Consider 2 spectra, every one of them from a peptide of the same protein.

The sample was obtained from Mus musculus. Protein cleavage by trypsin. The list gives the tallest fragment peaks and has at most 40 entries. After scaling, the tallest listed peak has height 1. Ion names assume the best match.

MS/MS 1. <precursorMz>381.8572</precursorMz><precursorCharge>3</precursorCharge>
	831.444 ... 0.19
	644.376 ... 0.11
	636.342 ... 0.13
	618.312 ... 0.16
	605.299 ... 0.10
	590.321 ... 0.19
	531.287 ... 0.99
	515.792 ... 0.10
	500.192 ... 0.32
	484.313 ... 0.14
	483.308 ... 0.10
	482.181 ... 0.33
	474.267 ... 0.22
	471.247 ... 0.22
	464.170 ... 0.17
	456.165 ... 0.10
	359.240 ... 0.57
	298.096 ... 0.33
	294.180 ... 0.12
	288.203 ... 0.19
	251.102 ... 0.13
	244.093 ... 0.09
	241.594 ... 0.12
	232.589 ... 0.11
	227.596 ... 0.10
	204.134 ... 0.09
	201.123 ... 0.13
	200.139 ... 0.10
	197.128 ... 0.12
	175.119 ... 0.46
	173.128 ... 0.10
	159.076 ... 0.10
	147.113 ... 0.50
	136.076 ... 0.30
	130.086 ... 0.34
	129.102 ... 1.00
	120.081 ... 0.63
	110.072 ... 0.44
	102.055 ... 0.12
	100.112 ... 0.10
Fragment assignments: {"175.119": "y1 +R", "288.203": "y2 +L", "359.240": "y3 +A", "474.267": "y4 +D", "531.287": "y5 +G", "644.376": "y6 +L", "298.096": "b2 +HC[Carbamidomethyl]", "500.192": "b4 +TT", "482.181": "b4-H2O", "241.594": "b4-H2O 2+", "244.093": "internal GDA", "110.072": "H immonium"}
Peptide: HC[Carbamidomethyl]TTLGDALR 0.99

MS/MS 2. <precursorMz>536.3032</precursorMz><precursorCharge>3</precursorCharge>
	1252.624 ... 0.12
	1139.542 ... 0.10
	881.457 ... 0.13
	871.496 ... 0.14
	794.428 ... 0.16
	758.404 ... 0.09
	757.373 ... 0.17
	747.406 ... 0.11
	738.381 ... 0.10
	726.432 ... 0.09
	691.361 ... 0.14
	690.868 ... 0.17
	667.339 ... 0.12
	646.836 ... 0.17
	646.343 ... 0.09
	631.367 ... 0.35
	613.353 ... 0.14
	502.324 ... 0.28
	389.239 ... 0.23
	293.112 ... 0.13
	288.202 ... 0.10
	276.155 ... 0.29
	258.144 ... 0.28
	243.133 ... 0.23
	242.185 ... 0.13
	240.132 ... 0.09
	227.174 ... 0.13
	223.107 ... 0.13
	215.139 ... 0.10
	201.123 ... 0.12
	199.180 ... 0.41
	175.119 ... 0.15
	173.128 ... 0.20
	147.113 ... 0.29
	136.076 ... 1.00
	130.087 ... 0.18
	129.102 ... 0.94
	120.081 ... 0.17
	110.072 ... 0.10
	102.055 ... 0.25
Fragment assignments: {"147.113": "y1 +K", "276.155": "y2 +E", "389.239": "y3 +I", "502.324": "y4 +L", "631.367": "y5 +E", "794.428": "y6 +Y", "881.457": "y7 +S", "1139.542": "y9 +EE", "1252.624": "y10 +L", "690.868": "y11 2+ +K", "747.406": "y12 2+ +L", "227.174": "b2 +LL", "726.432": "b6", "129.102": "y1-H2O", "130.087": "y1-NH3", "258.144": "y2-H2O", "613.353": "y5-H2O", "199.180": "a2", "215.139": "internal LE-CO", "242.185": "internal LK", "243.133": "internal LE", "293.112": "internal YE", "102.055": "E immonium", "136.076": "Y immonium"}
Peptide: LLKLEESYELIEK 0.99

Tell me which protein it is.
Phospholipid-transporting ATPase IA (Atp8a1, P70704).

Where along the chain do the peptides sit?
LLKLEESYELIEK (637-649), HCTTLGDALR (726-735).

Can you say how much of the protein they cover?
They cover 23 of 1164 residues (2%).